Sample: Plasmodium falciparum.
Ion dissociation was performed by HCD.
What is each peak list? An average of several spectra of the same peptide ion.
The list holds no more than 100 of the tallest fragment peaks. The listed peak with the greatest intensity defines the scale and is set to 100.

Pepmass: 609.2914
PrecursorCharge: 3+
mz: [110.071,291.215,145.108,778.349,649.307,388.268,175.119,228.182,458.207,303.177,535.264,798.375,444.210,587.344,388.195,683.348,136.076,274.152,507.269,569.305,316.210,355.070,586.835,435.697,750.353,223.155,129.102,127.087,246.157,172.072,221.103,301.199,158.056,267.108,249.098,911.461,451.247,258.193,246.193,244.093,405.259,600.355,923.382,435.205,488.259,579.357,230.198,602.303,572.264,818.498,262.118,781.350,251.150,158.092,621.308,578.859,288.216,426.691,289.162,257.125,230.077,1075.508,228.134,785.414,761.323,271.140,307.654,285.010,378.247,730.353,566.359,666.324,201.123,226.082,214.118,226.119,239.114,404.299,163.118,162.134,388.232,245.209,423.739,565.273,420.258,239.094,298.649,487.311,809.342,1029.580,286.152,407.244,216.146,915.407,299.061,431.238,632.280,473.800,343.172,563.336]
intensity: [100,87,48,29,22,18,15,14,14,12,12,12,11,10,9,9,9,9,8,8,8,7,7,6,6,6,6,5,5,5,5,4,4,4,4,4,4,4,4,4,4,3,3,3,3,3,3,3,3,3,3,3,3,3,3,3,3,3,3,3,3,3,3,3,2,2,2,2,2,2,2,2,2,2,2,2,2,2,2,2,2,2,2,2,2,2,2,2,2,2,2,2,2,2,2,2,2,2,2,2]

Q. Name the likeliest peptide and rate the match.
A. [iTRAQ4plex]-ENFNEHIDNYDK[iTRAQ4plex] - very strong

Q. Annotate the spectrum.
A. 110.071 -> immonium H | 136.076 -> immonium Y | 145.108 -> cleaved tag | 223.155 -> int(HI-28) | 226.082 -> int(NE-18) | 230.077 -> int(DN) | 239.114 -> int(EH-28) | 244.093 -> int(NE) | 246.157 -> a(1) | 249.098 -> int(EH-18) | 251.150 -> int(HI) | 262.118 -> int(NF) | 267.108 -> int(EH) | 274.152 -> b(1) | 291.215 -> y(1) | 388.195 -> b(2) | 388.232 -> y(2)-18 | 458.207 -> b(6)(2+) | 507.269 -> a(3) | 535.264 -> b(3) | 569.305 -> y(3) | 572.264 -> b(8)(2+) | 621.308 -> a(4) | 632.280 -> b(4)-17 | 649.307 -> b(4) | 666.324 -> y(4)-17 | 683.348 -> y(4) | 750.353 -> a(5) | 761.323 -> b(5)-17 | 778.349 -> b(5) | 781.350 -> y(5)-17 | 798.375 -> y(5) | 911.461 -> y(6) | 915.407 -> b(6)

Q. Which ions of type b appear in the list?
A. b1, b2, b3, b4, b5, b6 and b8.

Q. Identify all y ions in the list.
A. y1, y3, y4, y5 and y6.

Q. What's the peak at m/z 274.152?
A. That peak, m/z 274.152, is b(1): the first residue (E), charge 1+.